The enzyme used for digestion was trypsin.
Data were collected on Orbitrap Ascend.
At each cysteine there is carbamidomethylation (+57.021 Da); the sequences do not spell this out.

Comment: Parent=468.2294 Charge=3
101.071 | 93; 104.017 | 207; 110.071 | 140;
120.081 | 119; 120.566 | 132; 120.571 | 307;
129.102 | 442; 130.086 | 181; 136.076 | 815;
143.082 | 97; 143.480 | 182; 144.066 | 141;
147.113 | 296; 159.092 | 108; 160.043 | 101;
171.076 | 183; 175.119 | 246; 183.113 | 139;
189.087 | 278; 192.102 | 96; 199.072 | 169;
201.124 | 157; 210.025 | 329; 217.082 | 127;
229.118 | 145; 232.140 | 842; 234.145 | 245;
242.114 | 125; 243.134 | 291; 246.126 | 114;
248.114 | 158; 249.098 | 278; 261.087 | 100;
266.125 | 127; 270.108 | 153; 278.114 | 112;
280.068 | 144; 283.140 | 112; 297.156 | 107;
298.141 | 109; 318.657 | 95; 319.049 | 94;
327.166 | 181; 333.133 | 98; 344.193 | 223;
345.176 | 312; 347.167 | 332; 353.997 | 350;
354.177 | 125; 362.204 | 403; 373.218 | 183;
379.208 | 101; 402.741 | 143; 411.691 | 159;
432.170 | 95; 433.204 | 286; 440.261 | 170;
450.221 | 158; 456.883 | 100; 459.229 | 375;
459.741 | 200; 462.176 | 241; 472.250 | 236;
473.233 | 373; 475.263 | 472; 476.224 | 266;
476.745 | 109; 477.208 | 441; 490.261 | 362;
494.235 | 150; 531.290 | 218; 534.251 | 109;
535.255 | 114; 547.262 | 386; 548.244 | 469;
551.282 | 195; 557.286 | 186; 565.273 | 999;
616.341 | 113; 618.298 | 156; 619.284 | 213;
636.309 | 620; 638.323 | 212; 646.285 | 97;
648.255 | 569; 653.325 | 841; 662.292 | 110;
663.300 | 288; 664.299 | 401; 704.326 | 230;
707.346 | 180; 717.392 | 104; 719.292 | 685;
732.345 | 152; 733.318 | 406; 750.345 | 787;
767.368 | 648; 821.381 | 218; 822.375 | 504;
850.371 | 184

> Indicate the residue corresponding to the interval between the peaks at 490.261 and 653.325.
Delta = 163.064; match: tyrosine (Y) (residue mass 163.063).

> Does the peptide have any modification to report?
Nope.

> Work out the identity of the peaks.
147.113  y1 +K
234.145  y2 +S
362.204  y3 +Q
490.261  y4 +Q
653.325  y5 +Y
327.166  y5++
767.368  y6 +N
266.125  b2 +QH
379.208  b3 +L
494.235  b4 +D
565.273  b5 +A
283.140  b5++
636.309  b6 +A
318.657  b6++
750.345  b7 +N
129.102  y1-H2O
130.086  y1-NH3
344.193  y3-H2O
345.176  y3-NH3
472.250  y4-H2O
473.233  y4-NH3
821.381  y7-NH3
248.114  b2-H2O
249.098  b2-NH3
476.224  b4-H2O
477.208  b4-NH3
547.262  b5-H2O
548.244  b5-NH3
618.298  b6-H2O
619.284  b6-NH3
732.345  b7-H2O
733.318  b7-NH3
101.071  a1
143.082  int(AA)
201.124  int(LD-CO)
229.118  int(LD)
278.114  int(NY)
110.071  imm(H)
136.076  imm(Y)

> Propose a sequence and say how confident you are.
1) QHLDAANYQQSK | 0.99

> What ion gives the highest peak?
At m/z 565.273: b5, corresponding to the first 5 residues (QHLDA), charge 1+.

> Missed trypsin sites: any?
No.

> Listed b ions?
b2, b3, b4, b5, b6 and b7.